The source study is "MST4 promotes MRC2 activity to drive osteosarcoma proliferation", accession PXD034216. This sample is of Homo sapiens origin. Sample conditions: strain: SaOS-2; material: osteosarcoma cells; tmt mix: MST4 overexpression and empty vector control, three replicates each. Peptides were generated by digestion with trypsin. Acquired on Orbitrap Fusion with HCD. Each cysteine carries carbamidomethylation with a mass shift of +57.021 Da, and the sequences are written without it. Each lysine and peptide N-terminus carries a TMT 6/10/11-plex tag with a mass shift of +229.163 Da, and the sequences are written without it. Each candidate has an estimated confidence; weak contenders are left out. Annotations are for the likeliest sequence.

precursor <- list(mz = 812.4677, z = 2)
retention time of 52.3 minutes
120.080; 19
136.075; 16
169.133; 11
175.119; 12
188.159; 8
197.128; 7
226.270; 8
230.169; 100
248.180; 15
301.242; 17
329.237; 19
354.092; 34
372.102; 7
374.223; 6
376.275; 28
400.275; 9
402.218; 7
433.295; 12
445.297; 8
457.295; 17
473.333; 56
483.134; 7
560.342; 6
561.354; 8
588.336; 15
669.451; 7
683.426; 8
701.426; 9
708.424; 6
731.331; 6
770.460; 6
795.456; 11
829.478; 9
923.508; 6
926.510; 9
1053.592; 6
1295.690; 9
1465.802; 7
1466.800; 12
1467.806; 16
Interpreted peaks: 376.28 -> y1 | 433.30 -> y2 | 561.35 -> y3 | 708.42 -> y4 | 795.46 -> y5 | 923.51 -> y6 | 1295.69 -> y10 | 329.24 -> b1 | 400.28 -> b2 | 457.30 -> b3 | 588.34 -> b4 | 701.43 -> b5 | 829.48 -> b6 | 301.24 -> a1 | 560.34 -> a4 | 120.08 -> imm(F) | 230.17 -> intact tag
Leading candidate: VAGMLQSFQGK [99%]
Modified residues: only the fixed ones; Mass error: -0.7 ppm; Explained intensity: 52%; Bond coverage: 10 of 10; Protein match: NADH-ubiquinone oxidoreductase 75 kDa subunit, mitochondrial (NDUFS1, P28331); Position in protein: 326-336; Residues whose order the peaks leave open: none